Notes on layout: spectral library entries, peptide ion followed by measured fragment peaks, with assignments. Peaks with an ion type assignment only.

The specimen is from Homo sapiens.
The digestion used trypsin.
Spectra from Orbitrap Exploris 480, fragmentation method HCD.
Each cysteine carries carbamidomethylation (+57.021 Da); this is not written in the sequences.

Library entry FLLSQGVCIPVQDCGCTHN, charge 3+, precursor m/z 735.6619
110.071 (20) immonium H
120.081 (40) immonium F
133.043 (37) immonium C(cam)
233.165 (37) a2
261.160 (27) b2
270.119 (15) y2
325.188 (20) PVQ internal
496.174 (17) y8^2+
588.219 (31) y5
594.226 (100) y10^2+
748.245 (22) y6
863.278 (64) y7
887.436 (21) b8-H2O
905.457 (36) b8
974.312 (49) y8-NH3
991.332 (49) y8
1018.536 (24) b9
1090.397 (22) y9
1187.454 (87) y10
Confidence: near certain, 99%

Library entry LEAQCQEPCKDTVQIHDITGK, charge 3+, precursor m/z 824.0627
129.102 (11) y1-H2O
200.103 (11) AQ internal
204.134 (15) y2
215.139 (84) a2
243.134 (99) b2
289.095 (10) QC internal
305.181 (18) y3
314.172 (24) b3
386.183 (8) PCK internal
418.140 (10) CQE internal
418.265 (15) y4
442.228 (14) b4
533.292 (27) y5
556.311 (7) y10^2+
602.255 (11) b5
670.350 (49) y6
719.675 (10) y18^3+
730.816 (9) b12^2+
743.351 (43) y19^3+
783.434 (29) y7
786.369 (12) y20^3+
806.411 (80) y14^2+
818.387 (24) prec-NH3^3+
842.339 (7) b7-NH3
859.358 (20) b7
861.920 (22) y15-H2O^2+
870.923 (16) y15^2+
894.477 (14) y8-NH3
911.493 (39) y8
926.458 (19) y16-NH3^2+
934.966 (14) y16^2+
1005.979 (8) y17-H2O^2+
1006.466 (16) y17-NH3^2+
1010.567 (13) y9
1014.979 (81) y17^2+
1026.963 (10) b17^2+
1070.003 (8) y18-H2O^2+
1070.490 (21) y18-NH3^2+
1079.007 (21) y18^2+
1105.519 (10) y19-H2O^2+
1106.001 (13) y19-NH3^2+
1111.611 (11) y10
1114.529 (100) y19^2+
1170.547 (10) y20-NH3^2+
1179.047 (20) y20^2+
1226.643 (12) y11
1611.829 (16) y14
Confidence: near certain, 99%